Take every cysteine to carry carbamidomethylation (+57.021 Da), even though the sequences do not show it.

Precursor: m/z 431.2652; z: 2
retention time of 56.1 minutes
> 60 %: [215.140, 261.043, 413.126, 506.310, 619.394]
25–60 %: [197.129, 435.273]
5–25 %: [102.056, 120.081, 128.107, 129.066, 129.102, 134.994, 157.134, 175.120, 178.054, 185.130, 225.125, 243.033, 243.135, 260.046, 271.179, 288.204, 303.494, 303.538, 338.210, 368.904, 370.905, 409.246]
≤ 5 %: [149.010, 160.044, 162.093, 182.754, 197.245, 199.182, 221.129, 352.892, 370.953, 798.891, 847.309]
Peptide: EILAFLR
Confidence: confident
Intensity explained: 51%
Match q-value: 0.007
Source protein: DNA ligase (ligA, A0ABT6TU96)
Location: 244-250
Residues the ladder does not order: E1-I2
Assigned peaks:
506.31: y4
619.39: y5
215.14: a2
435.27: y3
175.12: y1
288.20: y2
120.08: imm F
338.21: b3-H2O
243.14: b2
185.13: internal LA
157.13: internal LA-CO
225.13: b2-H2O
102.06: a1
271.18: y2-NH3
409.25: b4-H2O

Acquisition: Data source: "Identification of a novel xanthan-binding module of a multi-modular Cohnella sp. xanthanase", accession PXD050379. Origin (species): Cohnella sp. A xanthan-degrading Cohnella sp. isolate from spoiled food thickener was grown on LB, glucose mineral medium or xanthan mineral medium. Culture supernatant secretomes (three biological replicates per medium) were compared by label-free proteomics to find xanthan-induced enzymes, leading to the xanthanase CspXan9 and its novel CBM66 xanthan-binding module. Experimental condition: strain: 56 VKM B-36720; genome: JAZDQE000000000; material: culture supernatant (secretome); extract: in-gel tryptic digest. The sample was digested using trypsin. Spectra from Q Exactive HF, fragmentation method HCD.